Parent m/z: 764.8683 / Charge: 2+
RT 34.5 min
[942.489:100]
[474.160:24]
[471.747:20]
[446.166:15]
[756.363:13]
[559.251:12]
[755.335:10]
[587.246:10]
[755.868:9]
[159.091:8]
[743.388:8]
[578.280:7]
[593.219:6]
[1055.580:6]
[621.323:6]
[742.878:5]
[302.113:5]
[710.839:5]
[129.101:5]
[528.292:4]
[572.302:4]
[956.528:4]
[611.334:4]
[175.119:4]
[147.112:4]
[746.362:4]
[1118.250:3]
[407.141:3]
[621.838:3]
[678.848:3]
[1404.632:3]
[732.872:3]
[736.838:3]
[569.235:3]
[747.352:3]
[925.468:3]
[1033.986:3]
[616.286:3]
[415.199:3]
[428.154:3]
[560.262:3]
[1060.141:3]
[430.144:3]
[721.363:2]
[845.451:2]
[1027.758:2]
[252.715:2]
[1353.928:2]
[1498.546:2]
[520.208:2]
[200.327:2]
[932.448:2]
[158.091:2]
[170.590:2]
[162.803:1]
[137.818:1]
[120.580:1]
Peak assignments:
- 175.119: y1 +R
- 611.334: y5
- 845.451: y7 +SF
- 942.489: y8 +P
- 471.747: y8^2+
- 1055.580: y9 +I
- 528.292: y9^2+
- 621.323: y10^2+ +W
- 678.848: y11^2+ +D
- 474.160: b4
- 587.246: b5 +I
- 158.091: y1-NH3
- 925.468: y8-NH3
- 569.235: b5-H2O
- 446.166: a4
- 559.251: a5
- 755.868: parent-H2O^2+
- 756.363: parent-NH3^2+
- 302.113: internal DW
- 415.199: internal DWI
- 159.091: imm. W
Plausible peptides:
  GDDWIPSFGKNHR [very strong, 99%]
Chemical formula: C68H97N21O20; Precursor neutral mass: 1527.722 Da

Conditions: Experimental condition: run type: standard. How were the ions fragmented? By HCD. The sample consists of synthetic peptides.